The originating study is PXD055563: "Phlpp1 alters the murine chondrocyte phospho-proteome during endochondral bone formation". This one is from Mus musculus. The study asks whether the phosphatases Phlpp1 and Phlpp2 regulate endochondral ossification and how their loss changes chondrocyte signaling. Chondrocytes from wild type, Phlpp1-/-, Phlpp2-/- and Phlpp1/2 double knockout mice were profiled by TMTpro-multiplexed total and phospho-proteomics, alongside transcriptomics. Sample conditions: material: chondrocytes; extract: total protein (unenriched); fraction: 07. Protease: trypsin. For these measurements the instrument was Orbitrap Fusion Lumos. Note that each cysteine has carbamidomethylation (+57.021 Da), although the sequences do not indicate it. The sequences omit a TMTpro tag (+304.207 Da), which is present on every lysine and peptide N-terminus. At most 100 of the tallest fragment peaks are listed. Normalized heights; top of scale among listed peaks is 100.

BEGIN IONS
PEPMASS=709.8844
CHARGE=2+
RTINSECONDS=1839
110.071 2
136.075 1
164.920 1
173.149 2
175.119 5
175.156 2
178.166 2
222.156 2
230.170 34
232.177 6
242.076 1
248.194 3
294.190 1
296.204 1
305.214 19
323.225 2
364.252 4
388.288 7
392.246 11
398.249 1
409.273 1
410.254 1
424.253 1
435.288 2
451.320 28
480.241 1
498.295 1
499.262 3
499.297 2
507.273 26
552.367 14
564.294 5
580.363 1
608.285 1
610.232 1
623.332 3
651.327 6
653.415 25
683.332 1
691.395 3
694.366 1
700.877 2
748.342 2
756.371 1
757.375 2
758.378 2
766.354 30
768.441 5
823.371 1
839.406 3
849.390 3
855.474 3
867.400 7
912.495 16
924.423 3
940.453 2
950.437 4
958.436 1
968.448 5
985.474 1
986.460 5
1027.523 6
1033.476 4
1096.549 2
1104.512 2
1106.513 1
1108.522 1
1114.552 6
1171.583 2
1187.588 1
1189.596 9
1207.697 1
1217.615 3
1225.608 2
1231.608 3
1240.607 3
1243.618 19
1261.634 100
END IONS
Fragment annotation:
451.320 y1
552.367 y2
653.415 y3
768.441 y4
855.474 y5
912.495 y6
1027.523 y7
392.246 b1
507.273 b2
564.294 b3
651.327 b4
766.354 b5
867.400 b6
968.448 b7
748.342 b5-H2O
849.390 b6-H2O
950.437 b7-H2O
364.252 a1
623.332 a4
839.406 a6
940.453 a7
700.877 prec-H2O²⁺
305.214 cleaved tag
Proposed peptides:
  SDGSDTTK: 99%
Theoretical neutral mass: 1417.7546 Da
Bond coverage: 7 of 7
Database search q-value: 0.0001
Source protein: Beta-gamma crystallin domain containing 3 (Crybg3, A0A338P6N4)
Residues: 433-440
Protein's organism: Mus musculus
Neutral mass: 1417.754 Da